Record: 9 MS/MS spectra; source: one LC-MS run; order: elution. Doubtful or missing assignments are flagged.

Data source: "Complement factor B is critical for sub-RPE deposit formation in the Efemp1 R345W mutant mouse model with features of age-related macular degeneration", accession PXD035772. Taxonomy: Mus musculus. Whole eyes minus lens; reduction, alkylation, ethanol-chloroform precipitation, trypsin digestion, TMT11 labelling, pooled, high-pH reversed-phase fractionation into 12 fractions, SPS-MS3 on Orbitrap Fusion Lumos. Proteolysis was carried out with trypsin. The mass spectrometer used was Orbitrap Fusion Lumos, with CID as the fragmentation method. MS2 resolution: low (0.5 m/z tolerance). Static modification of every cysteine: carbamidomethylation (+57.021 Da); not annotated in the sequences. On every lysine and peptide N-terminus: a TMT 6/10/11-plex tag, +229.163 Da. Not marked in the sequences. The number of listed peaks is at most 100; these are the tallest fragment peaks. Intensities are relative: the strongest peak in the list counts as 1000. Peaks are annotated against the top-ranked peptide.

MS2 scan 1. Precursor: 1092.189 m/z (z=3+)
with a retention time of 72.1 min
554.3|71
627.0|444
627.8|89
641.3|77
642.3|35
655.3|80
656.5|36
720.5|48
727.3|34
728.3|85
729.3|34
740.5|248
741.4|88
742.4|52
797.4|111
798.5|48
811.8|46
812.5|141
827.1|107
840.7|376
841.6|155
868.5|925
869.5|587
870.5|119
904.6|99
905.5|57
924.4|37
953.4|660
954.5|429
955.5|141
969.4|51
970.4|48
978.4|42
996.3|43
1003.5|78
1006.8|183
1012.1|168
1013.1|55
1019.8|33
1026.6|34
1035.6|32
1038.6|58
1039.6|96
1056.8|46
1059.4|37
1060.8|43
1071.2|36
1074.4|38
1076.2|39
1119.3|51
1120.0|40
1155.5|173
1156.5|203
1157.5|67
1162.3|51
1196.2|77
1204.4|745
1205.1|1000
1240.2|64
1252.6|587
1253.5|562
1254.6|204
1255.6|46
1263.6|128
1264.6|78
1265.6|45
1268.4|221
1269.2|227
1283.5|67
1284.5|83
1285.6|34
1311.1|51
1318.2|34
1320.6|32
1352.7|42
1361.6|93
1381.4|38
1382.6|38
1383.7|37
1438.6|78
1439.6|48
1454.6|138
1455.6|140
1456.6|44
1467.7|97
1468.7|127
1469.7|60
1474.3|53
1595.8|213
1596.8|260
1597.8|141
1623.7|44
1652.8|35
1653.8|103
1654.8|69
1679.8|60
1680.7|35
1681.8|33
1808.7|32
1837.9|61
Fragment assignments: 554.3 -> y6, 655.3 -> y7 +T, 953.4 -> y10 +P[Oxidation]GQ, 1252.6 -> y13 +P[Oxidation]GE, 627.0 -> y13(2+), 811.8 -> y17(2+), 1679.8 -> y18 +G, 840.7 -> y18(2+), 904.6 -> y19(2+) +Q, 1006.8 -> y21(2+) +GF, 1204.4 -> y25(2+), 1268.4 -> y27(2+) +GA, 641.3 -> b5, 740.5 -> b6 +V, 797.4 -> b7 +G, 868.5 -> b8 +A, 1038.6 -> b10 +P[Oxidation]G, 1263.6 -> b12 +PQ, 1320.6 -> b13 +G, 1467.7 -> b14 +F, 1595.8 -> b15 +Q, 1652.8 -> b16 +G, 827.1 -> b16(2+), 1012.1 -> b20(2+), 1361.6 -> b27(2+), 642.3 -> b5 M+1, 656.5 -> y7 M+1, 741.4 -> b6 M+1, 798.5 -> b7 M+1, 869.5 -> b8 M+1, 954.5 -> y10 M+1, 1253.5 -> y13 M+1, 1264.6 -> b12 M+1, 1596.8 -> b15 M+1, 1680.7 -> y18 M+1
Peptide matches:
  GP[Oxidation]P[Oxidation]GAVGAP[Oxidation]GPQGFQGP[Oxidation]AGEP[Oxidation]GEP[Oxidation]GQTGPAGPR	70%

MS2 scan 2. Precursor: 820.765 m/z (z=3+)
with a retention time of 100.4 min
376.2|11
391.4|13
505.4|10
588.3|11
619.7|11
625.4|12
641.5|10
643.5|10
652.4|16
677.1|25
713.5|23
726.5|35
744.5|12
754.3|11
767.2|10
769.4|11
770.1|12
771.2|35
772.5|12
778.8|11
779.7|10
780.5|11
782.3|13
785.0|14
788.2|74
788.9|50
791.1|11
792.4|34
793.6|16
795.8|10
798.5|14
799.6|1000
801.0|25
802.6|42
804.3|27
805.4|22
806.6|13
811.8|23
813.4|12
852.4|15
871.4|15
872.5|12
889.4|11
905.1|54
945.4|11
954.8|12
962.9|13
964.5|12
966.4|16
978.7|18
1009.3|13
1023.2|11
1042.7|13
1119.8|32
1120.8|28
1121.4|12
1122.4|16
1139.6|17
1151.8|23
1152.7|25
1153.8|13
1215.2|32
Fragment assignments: 677.1 -> y12(2+), 726.5 -> y13(2+) +V, 905.1 -> y16(2+) +PME
Peptide matches:
  M[Oxidation]QFPMEVAAAP[Oxidation]GRP[Oxidation]GPP[Oxidation]GK	35%

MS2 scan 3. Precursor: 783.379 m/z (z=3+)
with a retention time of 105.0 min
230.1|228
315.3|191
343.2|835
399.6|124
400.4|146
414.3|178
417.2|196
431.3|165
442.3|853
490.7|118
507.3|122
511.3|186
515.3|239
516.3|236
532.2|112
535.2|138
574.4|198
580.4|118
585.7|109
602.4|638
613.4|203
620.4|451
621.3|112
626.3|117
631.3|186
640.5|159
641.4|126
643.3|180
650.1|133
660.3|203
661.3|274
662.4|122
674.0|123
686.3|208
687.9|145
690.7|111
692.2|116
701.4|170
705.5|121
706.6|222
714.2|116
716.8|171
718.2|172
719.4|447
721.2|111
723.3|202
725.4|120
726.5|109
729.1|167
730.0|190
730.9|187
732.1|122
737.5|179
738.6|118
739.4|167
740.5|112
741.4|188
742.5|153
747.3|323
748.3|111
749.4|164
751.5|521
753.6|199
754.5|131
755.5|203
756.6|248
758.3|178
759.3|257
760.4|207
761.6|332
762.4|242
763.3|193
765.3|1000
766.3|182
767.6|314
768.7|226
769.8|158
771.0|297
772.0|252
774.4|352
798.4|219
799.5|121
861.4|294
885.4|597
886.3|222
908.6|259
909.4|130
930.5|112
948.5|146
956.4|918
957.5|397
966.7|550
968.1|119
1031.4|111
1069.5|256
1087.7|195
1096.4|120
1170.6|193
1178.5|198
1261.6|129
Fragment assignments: 417.2 -> y3 +IER, 532.2 -> y4 +D, 661.3 -> y5 +E, 798.4 -> y6 +H, 885.4 -> y7 +S, 956.4 -> y8 +A, 1069.5 -> y9 +I, 535.2 -> y9(2+), 1170.6 -> y10 +T, 585.7 -> y10(2+), 515.3 -> b3 +AVD, 643.3 -> b4 +Q, 861.4 -> b5 +W[Dioxidation], 948.5 -> b6 +S, 1178.5 -> b8 +TE, 640.5 -> b9(2+) +T, 966.7 -> b15(2+), 1087.7 -> b17(2+) +IE, 626.3 -> b4-NH3, 1031.4 -> b7-H2O, 1261.6 -> b9-H2O, 662.4 -> y5 M+1, 799.5 -> y6 M+1, 886.3 -> y7 M+1, 957.5 -> y8 M+1
Peptide matches:
  AVDQW[Dioxidation]STETIASHEDIER	90%
Explained intensity: 27%; Residues the ladder does not order: A1-D3, T7-E8, I16-E17

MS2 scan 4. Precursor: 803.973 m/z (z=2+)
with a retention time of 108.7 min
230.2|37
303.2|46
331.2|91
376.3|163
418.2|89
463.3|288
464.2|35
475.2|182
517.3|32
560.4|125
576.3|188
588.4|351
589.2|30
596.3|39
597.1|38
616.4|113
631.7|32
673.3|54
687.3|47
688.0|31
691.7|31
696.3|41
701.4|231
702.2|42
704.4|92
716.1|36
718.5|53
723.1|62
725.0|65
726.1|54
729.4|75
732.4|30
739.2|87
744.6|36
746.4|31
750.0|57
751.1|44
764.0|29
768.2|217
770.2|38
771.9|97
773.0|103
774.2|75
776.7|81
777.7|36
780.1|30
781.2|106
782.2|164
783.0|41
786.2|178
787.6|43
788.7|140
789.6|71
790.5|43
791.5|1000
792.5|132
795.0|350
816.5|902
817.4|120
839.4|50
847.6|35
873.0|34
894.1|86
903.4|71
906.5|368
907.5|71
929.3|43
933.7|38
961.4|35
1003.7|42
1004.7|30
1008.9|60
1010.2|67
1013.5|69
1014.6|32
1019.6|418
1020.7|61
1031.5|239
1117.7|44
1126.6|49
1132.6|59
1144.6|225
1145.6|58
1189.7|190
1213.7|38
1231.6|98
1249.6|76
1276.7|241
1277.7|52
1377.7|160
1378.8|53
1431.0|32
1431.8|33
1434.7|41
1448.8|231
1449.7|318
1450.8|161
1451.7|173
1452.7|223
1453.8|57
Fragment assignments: 376.3 -> y1 +K, 463.3 -> y2 +S, 576.3 -> y3 +I, 704.4 -> y4 +Q, 791.5 -> y5 +S, 906.5 -> y6 +D, 1019.6 -> y7 +I, 1132.6 -> y8 +I, 1189.7 -> y9 +G, 1276.7 -> y10 +S, 331.2 -> b1 +T, 418.2 -> b2 +S, 475.2 -> b3 +G, 588.4 -> b4 +I, 701.4 -> b5 +I, 816.5 -> b6 +D, 903.4 -> b7 +S, 1031.5 -> b8 +Q, 1144.6 -> b9 +I, 1231.6 -> b10 +S, 687.3 -> y4-NH3, 1013.5 -> b8-H2O, 1126.6 -> b9-H2O, 1213.7 -> b10-H2O, 303.2 -> a1, 560.4 -> a4, 795.0 -> p-H2O(2+), 464.2 -> y2 M+1, 589.2 -> b4 M+1, 702.2 -> b5 M+1, 792.5 -> y5 M+1, 817.4 -> b6 M+1, 907.5 -> y6 M+1, 1020.7 -> y7 M+1, 1145.6 -> b9 M+1, 1277.7 -> y10 M+1
Peptide matches:
  TSGIIDSQISK	99%
Explained intensity: 59%; Residues the ladder does not order: none

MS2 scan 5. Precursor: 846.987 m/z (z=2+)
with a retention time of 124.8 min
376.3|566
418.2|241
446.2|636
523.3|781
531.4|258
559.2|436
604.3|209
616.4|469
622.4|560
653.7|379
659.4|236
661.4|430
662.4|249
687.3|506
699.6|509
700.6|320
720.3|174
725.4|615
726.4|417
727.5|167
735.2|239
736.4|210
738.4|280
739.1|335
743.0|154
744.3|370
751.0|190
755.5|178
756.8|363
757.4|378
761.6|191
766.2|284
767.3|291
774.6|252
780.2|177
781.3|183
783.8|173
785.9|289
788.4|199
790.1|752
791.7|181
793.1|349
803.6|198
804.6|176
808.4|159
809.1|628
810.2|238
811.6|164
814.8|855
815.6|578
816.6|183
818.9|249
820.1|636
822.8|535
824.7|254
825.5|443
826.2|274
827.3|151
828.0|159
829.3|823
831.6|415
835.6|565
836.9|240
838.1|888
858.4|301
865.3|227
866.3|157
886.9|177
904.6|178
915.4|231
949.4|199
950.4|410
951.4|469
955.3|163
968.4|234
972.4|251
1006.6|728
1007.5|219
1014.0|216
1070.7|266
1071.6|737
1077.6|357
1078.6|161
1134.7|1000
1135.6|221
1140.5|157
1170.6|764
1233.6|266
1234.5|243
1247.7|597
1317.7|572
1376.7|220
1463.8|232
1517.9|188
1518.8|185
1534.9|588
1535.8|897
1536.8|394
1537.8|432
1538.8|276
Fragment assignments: 376.3 -> y1 +K, 523.3 -> y2 +F, 622.4 -> y3 +V, 835.6 -> y6 +GGV, 949.4 -> y7 +N, 1006.6 -> y8 +G, 1077.6 -> y9 +A, 1134.7 -> y10 +G, 1247.7 -> y11 +L, 1376.7 -> y12 +E, 446.2 -> b2 +SE, 559.2 -> b3 +L, 616.4 -> b4 +G, 687.3 -> b5 +A, 744.3 -> b6 +G, 858.4 -> b7 +N, 915.4 -> b8 +G, 972.4 -> b9 +G, 1071.6 -> b10 +V, 1170.6 -> b11 +V, 1317.7 -> b12 +F, 418.2 -> a2, 531.4 -> a3, 659.4 -> a5, 838.1 -> p-H2O(2+), 1007.5 -> y8 M+1, 1078.6 -> y9 M+1, 1135.6 -> y10 M+1
Peptide matches:
  SELGAGNGGVVFK	99%
Explained intensity: 36%; Residues the ladder does not order: none

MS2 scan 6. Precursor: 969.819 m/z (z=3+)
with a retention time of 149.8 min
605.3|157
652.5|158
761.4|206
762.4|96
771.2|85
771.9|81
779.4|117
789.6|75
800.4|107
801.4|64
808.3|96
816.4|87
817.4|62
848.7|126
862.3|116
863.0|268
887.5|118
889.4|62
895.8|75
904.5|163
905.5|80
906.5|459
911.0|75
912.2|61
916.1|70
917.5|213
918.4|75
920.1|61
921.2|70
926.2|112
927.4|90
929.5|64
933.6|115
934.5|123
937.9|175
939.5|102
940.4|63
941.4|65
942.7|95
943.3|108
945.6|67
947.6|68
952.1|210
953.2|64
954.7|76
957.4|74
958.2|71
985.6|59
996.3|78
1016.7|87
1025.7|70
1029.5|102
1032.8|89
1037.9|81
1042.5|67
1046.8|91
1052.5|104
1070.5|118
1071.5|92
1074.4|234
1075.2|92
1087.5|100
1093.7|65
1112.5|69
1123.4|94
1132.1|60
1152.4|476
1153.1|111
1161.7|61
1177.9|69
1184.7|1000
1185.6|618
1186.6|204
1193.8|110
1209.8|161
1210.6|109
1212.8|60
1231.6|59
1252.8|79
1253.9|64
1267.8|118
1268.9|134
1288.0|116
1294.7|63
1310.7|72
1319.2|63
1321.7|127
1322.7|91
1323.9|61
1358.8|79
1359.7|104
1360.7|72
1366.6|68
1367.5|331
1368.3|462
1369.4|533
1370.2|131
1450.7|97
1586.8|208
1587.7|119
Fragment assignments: no assignments
Peptide matches: unidentified

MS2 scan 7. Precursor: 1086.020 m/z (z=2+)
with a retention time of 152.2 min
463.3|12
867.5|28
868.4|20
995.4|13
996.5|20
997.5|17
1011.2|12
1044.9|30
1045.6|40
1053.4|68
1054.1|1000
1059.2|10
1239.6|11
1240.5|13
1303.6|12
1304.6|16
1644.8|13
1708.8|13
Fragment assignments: 463.3 -> y2 +SK, 867.5 -> y6, 996.5 -> y7 +E, 1303.6 -> b9, 868.4 -> y6 M+1
Peptide matches:
  YGGM[Oxidation]FCNVEGAFESK isolated at M+1	55%

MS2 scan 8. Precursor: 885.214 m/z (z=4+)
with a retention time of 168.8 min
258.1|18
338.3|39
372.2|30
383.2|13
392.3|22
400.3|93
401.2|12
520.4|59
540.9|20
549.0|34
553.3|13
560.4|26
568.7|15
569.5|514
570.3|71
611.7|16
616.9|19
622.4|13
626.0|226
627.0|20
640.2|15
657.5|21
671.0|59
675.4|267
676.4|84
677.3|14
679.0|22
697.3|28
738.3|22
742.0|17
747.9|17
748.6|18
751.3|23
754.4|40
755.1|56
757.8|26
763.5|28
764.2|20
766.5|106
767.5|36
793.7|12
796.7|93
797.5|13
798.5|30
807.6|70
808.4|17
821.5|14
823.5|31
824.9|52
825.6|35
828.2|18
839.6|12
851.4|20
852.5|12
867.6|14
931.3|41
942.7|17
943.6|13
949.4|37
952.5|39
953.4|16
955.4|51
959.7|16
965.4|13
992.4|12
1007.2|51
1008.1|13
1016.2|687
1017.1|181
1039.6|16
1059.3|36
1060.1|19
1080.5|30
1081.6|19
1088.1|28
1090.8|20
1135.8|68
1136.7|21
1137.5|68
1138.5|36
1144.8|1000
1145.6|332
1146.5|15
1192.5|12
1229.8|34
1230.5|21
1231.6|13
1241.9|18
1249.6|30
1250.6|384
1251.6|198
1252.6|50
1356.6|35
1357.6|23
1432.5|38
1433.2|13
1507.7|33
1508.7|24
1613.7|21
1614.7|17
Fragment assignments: 520.4 -> y8(2+), 549.0 -> y9(2+) +G, 671.0 -> y11(2+) +PM[Oxidation], 796.7 -> y14(2+) +PPG, 931.3 -> y17(2+) +PDG, 1016.2 -> y19(2+) +P[Oxidation]G, 1088.1 -> y21(2+) +GS, 1144.8 -> y22(2+) +P[Oxidation], 1229.8 -> y24(2+) +GL, 400.3 -> b2 +GI, 766.5 -> b6, 823.5 -> b7 +G, 952.5 -> b8 +E, 1080.5 -> b9 +Q, 1137.5 -> b10 +G, 569.5 -> b10(2+), 626.0 -> b11(2+) +L, 1507.7 -> b14 +P[Oxidation]GS, 372.2 -> a2, 401.2 -> b2 M+1, 767.5 -> b6 M+1, 953.4 -> b8 M+1, 1081.6 -> b9 M+1, 1138.5 -> b10 M+1, 1508.7 -> b14 M+1
Peptide matches:
  GIP[Oxidation]GPVGEQGLP[Oxidation]GSP[Oxidation]GPDGPPGPM[Oxidation]GPP[Oxidation]GLP[Oxidation]GLK	50%
  GIP[Oxidation]GPVGEQGLP[Oxidation]GSP[Oxidation]GPDGPP[Oxidation]GPMGPP[Oxidation]GLP[Oxidation]GLK	15%
  GIP[Oxidation]GPVGEQGLP[Oxidation]GSP[Oxidation]GPDGPPGP[Oxidation]MGPP[Oxidation]GLP[Oxidation]GLK	5%
The site of the modification is ambiguous.

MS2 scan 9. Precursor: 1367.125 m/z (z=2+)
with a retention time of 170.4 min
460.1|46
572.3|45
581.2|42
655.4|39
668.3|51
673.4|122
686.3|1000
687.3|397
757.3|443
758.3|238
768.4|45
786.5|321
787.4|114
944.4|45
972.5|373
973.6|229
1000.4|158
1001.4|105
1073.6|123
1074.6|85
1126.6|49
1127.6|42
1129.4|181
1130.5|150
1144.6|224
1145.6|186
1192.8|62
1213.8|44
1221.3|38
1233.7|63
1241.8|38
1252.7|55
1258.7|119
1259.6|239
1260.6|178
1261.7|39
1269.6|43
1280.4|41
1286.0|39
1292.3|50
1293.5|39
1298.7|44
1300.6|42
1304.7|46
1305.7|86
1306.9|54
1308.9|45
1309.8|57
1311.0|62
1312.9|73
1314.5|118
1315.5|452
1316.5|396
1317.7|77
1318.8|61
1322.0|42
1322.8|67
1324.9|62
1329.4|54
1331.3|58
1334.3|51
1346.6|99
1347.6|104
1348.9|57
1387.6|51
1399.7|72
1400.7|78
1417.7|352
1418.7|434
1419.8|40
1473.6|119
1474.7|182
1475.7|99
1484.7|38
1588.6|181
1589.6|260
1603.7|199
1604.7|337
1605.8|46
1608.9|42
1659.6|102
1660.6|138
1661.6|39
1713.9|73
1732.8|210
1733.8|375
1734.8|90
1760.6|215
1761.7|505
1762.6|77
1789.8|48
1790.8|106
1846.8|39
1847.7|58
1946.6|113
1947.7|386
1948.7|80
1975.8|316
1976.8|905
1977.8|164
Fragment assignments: 460.1 -> y4, 686.3 -> y6 +PE, 757.3 -> y7 +A, 1000.4 -> y10 +GGE, 1129.4 -> y11 +E, 1258.7 -> y12 +E, 1315.5 -> y13 +G, 1473.6 -> y15 +SA, 1588.6 -> y16 +D, 1659.6 -> y17 +A, 1760.6 -> y18 +T, 1946.6 -> y19 +W, 572.3 -> b3 +DNL, 673.4 -> b4 +T, 786.5 -> b5 +L, 972.5 -> b6 +W, 1073.6 -> b7 +T, 1144.6 -> b8 +A, 1259.6 -> b9 +D, 1346.6 -> b10 +S, 1417.7 -> b11 +A, 1474.7 -> b12 +G, 1603.7 -> b13 +E, 1732.8 -> b14 +E, 1789.8 -> b15 +G, 1846.8 -> b16 +G, 1975.8 -> b17 +E, 668.3 -> y6-H2O, 655.4 -> b4-H2O, 768.4 -> b5-H2O, 1126.6 -> b8-H2O, 1399.7 -> b11-H2O, 1400.7 -> b11-NH3, 944.4 -> a6, 687.3 -> y6 M+1, 758.3 -> y7 M+1, 787.4 -> b5 M+1, 973.6 -> b6 M+1, 1001.4 -> y10 M+1, 1074.6 -> b7 M+1, 1130.5 -> y11 M+1, 1145.6 -> b8 M+1, 1260.6 -> b9 M+1, 1316.5 -> y13 M+1, 1347.6 -> b10 M+1, 1475.7 -> b12 M+1
Peptide matches:
  DNLTLWTADSAGEEGGEAPEEPQS isolated at M+1	99%
Explained intensity: 59%; Residues the ladder does not order: D1-L3, P19-E20, E21-S24